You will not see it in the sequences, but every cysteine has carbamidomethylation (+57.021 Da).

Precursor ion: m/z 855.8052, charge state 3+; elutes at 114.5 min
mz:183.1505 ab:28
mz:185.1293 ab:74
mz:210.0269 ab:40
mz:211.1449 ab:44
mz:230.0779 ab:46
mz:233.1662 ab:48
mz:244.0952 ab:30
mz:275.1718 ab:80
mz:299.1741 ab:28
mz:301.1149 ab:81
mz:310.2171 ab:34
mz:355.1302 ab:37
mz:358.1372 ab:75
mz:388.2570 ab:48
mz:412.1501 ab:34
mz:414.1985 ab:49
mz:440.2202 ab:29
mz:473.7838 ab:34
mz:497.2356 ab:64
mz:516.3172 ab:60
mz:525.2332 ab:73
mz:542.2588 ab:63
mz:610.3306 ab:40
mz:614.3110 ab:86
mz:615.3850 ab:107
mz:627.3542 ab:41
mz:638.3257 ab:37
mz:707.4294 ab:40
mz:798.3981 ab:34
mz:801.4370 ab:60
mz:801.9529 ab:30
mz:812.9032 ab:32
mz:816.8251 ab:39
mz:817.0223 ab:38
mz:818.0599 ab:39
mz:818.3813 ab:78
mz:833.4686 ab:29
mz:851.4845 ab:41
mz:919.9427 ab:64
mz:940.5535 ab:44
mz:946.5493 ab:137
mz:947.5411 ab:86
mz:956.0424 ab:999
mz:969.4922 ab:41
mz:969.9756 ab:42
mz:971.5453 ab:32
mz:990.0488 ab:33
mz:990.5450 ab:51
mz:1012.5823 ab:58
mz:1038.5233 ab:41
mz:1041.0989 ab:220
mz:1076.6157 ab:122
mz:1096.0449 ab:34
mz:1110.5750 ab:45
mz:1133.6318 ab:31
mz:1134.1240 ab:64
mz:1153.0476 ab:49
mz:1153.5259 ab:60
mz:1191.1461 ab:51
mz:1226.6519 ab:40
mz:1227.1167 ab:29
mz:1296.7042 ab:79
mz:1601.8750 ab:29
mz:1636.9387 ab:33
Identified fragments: 956.0424 = y18++, 1041.0989 = y20++, 946.5493 = b10-H2O+, 1076.6157 = y21++, 615.3850 = y7+, 947.5411 = y18-NH3++, 301.1149 = int(AND), 275.1718 = y3+, 358.1372 = int(NDAG), 185.1293 = b2+, 525.2332 = b6-NH3+, 1134.1240 = y22++, 542.2588 = b6+, 801.4370 = y15++, 516.3172 = y6+, 1012.5823 = y19++, 1191.1461 = y23++, 414.1985 = b4+, 388.2570 = y4+, 230.0779 = int(ND), 1110.5750 = b11-NH3+, 940.5535 = y10+, 211.1449 = int(IP), 1226.6519 = y24++, 638.3257 = b7-NH3+, 244.0952 = int(DAG), 1601.8750 = y15+, 183.1505 = int(IP-CO), 299.1741 = b3+
Shortlist:
  LANDAGIPIVYVNREPIDVGALGAK: confident
Mods: none
Monoisotopic mass: 2564.3962 Da
Error: -1.0 ppm
Cleavages seen: 13 of 24

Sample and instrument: Enzyme used for proteolysis: trypsin. The data come from Q Exactive.